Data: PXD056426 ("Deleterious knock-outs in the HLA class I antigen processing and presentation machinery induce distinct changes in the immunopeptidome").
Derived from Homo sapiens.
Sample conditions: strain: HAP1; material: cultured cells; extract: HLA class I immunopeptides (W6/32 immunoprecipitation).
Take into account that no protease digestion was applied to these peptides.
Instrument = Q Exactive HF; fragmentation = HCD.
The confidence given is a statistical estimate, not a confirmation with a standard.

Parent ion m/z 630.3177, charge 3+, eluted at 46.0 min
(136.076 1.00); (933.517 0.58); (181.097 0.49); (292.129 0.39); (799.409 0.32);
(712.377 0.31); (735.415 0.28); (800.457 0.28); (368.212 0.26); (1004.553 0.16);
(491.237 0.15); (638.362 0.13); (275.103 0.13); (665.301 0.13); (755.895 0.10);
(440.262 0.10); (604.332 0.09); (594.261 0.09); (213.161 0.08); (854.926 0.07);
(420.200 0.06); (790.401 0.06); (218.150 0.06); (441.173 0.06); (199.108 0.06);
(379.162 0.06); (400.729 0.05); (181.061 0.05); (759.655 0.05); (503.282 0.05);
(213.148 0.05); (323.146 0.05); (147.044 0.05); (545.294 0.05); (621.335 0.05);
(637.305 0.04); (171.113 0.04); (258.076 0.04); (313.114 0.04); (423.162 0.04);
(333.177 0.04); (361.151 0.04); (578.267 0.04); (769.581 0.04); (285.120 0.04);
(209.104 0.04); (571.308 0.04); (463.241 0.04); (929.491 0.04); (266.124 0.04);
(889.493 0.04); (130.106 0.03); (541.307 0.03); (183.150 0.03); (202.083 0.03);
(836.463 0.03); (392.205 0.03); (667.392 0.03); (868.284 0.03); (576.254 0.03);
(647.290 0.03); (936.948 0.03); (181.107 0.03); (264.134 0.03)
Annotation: 440.262 [y4+], 541.307 [y5+ +T], 638.362 [y6+ +P], 735.415 [y7+ +P], 368.212 [y7++], 836.463 [y8+ +T], 933.517 [y9+ +P], 1004.553 [y10+ +A], 571.308 [y11++ +H], 712.377 [y15++], 755.895 [y16++ +S], 799.409 [y17++ +S], 292.129 [b2+ +YQ], 379.162 [b3+ +S], 621.335 [y6-NH3+], 790.401 [y17-H2O++], 854.926 [y18-NH3++], 275.103 [b2-NH3+], 361.151 [b3-H2O+], 264.134 [a2+], 171.113 [internal PT-CO], 181.097 [internal PT-H2O], 181.107 [internal HA-CO], 199.108 [internal PT], 209.104 [internal HA], 266.124 [internal GHA], 323.146 [internal AGGH], 420.200 [internal PAGGH], 491.237 [internal PAGGHA], 136.076 [immonium Y]
Hits:
* YQSSPAGGHAPTPPTPAPR: secure, 99%
Precursor mass error: +4.5 ppm
Bonds covered: 11 of 18
From protein: Programmed cell death 6-interacting protein (PDCD6IP, Q8WUM4)
Observed mass: 1887.931 Da
Order not shown by the fragments: Y1-Q2, P5-G8, P16-R19